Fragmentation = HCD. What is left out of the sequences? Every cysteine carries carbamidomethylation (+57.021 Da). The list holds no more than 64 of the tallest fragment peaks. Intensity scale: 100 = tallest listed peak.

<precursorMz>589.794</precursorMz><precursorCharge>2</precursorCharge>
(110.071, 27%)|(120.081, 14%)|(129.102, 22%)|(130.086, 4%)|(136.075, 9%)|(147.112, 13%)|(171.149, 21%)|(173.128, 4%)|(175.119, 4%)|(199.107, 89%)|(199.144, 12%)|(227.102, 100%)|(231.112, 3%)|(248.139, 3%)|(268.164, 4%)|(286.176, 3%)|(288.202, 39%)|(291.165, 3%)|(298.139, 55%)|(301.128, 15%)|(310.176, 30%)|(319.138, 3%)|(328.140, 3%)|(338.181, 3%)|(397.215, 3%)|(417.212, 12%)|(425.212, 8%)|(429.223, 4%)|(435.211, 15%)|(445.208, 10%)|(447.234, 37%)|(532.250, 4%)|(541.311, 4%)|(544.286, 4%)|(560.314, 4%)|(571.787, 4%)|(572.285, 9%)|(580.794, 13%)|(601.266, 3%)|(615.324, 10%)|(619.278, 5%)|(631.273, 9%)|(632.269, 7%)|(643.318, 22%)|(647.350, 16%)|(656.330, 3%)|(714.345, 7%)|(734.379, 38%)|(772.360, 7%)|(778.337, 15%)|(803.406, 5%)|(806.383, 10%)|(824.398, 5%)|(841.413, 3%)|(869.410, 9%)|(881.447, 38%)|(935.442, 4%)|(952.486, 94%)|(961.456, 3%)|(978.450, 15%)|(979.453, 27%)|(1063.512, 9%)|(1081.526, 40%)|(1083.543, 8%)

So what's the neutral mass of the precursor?
Mass (neutral) 1177.573 Da, computed as (m/z − 1.00728) × 2.

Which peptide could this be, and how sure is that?
PEAFSSIHYK (prob. 0.99)

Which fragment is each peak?
110.071 [immonium H] | 120.081 [immonium F] | 129.102 [y1-H2O] | 130.086 [y1-NH3] | 136.075 [immonium Y] | 147.112 [y1] | 199.107 [a2] | 227.102 [b2] | 298.139 [b3] | 301.128 [int HY] | 310.176 [y2] | 338.181 [int SIH] | 417.212 [a4] | 425.212 [int SSIH] | 429.223 [y3-H2O] | 435.211 [b8++] | 445.208 [b4] | 447.234 [y3] | 560.314 [y4] | 580.794 [prec-H2O++] | 601.266 [b6-H2O] | 619.278 [b6] | 647.350 [y5] | 714.345 [b7-H2O] | 734.379 [y6] | 841.413 [a8] | 869.410 [b8] | 881.447 [y7] | 952.486 [y8] | 1063.512 [y9-H2O] | 1081.526 [y9]

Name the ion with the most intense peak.
m/z 227.102 is b2: the first 2 residues (PE), charge 1+.